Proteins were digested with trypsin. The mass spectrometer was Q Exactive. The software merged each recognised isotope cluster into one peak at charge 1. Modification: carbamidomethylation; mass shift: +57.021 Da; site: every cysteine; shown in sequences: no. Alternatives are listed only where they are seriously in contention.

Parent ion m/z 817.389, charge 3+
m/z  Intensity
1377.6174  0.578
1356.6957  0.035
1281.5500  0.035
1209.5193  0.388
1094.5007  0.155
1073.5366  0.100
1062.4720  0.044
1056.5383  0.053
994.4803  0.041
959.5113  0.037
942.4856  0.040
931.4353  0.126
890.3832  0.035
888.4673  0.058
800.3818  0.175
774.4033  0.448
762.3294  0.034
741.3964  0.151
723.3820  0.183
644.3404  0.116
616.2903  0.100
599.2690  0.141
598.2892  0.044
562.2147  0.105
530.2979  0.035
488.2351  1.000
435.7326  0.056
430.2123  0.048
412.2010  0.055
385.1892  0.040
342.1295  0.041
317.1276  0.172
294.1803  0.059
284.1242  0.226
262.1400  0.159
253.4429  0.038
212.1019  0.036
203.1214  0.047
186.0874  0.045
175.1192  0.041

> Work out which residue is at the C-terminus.
Lysine (K).

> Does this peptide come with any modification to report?
None.

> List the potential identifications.
QGMLPLTFANPADYDSIQPEDK
Certainty: 99%
Could also be: none in contention

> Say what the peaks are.
b2 (186.0874), internal NP (212.1019), y2 (262.1400), internal PAD (284.1242), b3 (317.1276), internal PED (342.1295), b4-H2O (412.2010), b4 (430.2123), y4 (488.2351), internal PLTFA (530.2979), internal PADYD (562.2147), y5-H2O (598.2892), y5-NH3 (599.2690), y5 (616.2903), internal PLTFAN (644.3404), b7-H2O (723.3820), b7 (741.3964), b8 (888.4673), y8 (931.4353), b10 (1073.5366), y9 (1094.5007), y10 (1209.5193), y12 (1377.6174)

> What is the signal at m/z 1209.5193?
The ion observed at m/z 1209.5193 is y10. It represents the last 10 residues (DYDSIQPEDK), charge 1+.

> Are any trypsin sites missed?
The peptide contains none.

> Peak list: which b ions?
b2, b3, b4, b7, b8 and b10.

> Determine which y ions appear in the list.
y2, y4, y5, y8, y9, y10 and y12.